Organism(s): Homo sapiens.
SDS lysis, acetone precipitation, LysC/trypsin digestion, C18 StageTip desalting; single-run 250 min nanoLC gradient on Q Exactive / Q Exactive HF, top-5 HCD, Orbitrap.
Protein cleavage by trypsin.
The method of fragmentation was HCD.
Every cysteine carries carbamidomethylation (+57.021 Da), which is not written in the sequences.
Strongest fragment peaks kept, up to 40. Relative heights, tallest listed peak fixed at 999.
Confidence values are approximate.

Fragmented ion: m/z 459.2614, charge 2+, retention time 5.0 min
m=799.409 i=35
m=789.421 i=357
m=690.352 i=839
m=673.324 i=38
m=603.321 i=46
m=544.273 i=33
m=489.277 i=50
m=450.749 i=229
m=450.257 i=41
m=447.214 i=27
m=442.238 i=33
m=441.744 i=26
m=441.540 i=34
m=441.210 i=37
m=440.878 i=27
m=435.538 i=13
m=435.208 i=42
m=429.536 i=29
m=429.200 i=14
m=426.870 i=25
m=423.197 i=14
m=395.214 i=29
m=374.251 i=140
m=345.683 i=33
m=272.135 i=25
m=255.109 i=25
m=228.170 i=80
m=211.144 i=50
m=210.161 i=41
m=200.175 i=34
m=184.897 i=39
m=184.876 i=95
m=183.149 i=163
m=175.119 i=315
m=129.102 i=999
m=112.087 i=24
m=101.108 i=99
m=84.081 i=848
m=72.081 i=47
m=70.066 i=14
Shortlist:
#1 KVSNDAKR (confidence 99%)
PTMs: none | Chemical formula: C37H68N14O13 | Precursor error: -0.9 ppm | Bond coverage: 6 of 7 | Source protein: Protein disulfide-isomerase A4 (PDIA4, P13667) | Protein positions: 401-408 | Neutral mass: 916.508 Da
Identified fragments:
y1 175.119
y3 374.251
y4 489.277
y5 603.321
y6 690.352
y6++ 345.683
y7 789.421
y7++ 395.214
b2 228.170
b5 544.273
y6-NH3 673.324
b2-H2O 210.161
b2-NH3 211.144
a1 101.108
a2 200.175
parent-H2O++ 450.257
parent-NH3++ 450.749
imm. V 72.081
imm. K-NH3 84.081
imm. R-NH3 112.087